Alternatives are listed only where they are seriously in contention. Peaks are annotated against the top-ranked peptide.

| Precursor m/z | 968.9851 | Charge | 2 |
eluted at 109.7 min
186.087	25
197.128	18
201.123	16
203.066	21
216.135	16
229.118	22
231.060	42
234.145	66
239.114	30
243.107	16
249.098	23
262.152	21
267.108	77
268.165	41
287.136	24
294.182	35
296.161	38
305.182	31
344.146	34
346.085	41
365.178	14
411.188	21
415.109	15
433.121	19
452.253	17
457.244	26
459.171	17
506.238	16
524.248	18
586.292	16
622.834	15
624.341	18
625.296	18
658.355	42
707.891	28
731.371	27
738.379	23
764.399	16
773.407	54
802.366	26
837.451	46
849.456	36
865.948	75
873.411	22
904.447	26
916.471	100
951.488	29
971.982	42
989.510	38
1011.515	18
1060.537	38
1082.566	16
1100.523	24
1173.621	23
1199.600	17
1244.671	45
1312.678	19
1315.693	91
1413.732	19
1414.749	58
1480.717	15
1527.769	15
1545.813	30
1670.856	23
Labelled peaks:
y_2 +FK	294.18
y_3 +Y	457.24
y_4 +E	586.29
y_6 +SE	802.37
y_7 +A	873.41
y_9 +NL	1100.52
y_10 +V	1199.60
y_11 +L	1312.68
y_12 +T	1413.73
y_15 +GSL	1670.86
b_2 +HE	267.11
b_5 +GSL	524.25
b_6 +T	625.30
b_7 +L	738.38
b_8 +V	837.45
b_9 +N	951.49
b_14	1480.72
b_2-H2O	249.10
b_5-H2O	506.24
a_2	239.11
Best match: HEGSLTLVNLASEEYFK
P(correct): 99%
Calculated mass: 1935.9578 Da
Error: -1.1 ppm
Bonds covered: 11 of 16
Protein match: UPF0246 protein Rmet_0978 (Rmet_0978, Q1LPR2)
Neutral mass: 1935.956 Da

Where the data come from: Organism: Cupriavidus metallidurans CH34. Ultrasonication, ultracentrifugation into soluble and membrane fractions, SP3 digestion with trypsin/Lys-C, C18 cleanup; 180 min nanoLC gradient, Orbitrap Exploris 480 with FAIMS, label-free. Recorded for this sample: medium: Tris-buffered mineral salt medium with sodium gluconate. The peptides come from proteins digested with trypsin. These are HCD spectra acquired on Orbitrap Exploris 480.